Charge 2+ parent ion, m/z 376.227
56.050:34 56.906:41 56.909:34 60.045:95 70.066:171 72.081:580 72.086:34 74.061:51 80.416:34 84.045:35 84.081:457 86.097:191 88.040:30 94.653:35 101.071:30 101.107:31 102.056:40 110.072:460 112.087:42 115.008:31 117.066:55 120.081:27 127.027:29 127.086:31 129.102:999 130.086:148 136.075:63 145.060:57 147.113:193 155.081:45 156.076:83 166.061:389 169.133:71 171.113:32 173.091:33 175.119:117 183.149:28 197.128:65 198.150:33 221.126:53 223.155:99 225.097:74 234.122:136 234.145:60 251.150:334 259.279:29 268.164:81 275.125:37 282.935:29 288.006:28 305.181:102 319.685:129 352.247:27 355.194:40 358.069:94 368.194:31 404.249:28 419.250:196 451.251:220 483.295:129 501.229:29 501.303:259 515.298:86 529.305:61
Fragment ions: 147.113 (y1 +K); 234.145 (y2 +S); 305.181 (y3 +A); 404.249 (y4 +V); 501.303 (y5 +P); 319.685 (y6^2 +H); 251.150 (b2 +IH); 129.102 (y1-H2O); 130.086 (y1-NH3); 483.295 (y5-H2O); 223.155 (a2); 268.164 (int PVA); 60.045 (immonium S); 70.066 (immonium P); 72.081 (immonium V); 84.081 (immonium K-NH3); 86.097 (immonium L/I); 101.107 (immonium K); 110.072 (immonium H)
Possible identities:
  IHPVASK, probability 99%
Chemical formula: C34H58N10O9 | Share of listed intensity explained: 62% | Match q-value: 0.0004 | Source protein: Uridine 5'-monophosphate synthase (UMPS, P11172) | Position in protein: 236-242 | Taxon: Homo sapiens | Residues whose order the peaks leave open: none

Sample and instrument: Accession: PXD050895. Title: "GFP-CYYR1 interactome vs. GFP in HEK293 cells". This sample is of Homo sapiens origin. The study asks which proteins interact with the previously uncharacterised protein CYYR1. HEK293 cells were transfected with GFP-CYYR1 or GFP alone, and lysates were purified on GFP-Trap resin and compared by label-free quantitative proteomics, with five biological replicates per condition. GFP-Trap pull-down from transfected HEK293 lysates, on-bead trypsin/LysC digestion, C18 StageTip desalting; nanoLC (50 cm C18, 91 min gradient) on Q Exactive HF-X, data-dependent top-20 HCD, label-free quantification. Conditions of this sample: strain: HEK293; material: cell lysate; extract: GFP-Trap affinity pull-down. Enzymatic digestion was performed using trypsin. For these measurements the instrument was Q Exactive HF-X and fragmentation was done by HCD.